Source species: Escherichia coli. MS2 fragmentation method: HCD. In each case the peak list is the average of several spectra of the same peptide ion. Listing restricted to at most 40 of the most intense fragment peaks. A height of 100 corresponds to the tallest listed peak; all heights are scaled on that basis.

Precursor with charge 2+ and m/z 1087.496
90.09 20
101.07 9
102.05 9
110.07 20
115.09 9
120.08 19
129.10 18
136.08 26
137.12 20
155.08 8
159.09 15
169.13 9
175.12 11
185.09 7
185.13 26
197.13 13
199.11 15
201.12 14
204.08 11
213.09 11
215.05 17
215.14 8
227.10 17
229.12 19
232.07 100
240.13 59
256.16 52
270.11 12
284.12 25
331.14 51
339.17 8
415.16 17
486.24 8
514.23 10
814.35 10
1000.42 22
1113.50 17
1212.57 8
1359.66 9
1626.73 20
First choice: AC(+57.02)VIPEGM(+57.02)VIGENAEEDAR(+57.02)
Match confidence: uncertain
Annotated peaks: 232.07 b2 | 331.14 b3 | 284.12 int PEG | 204.08 a2 | 102.05 imm. E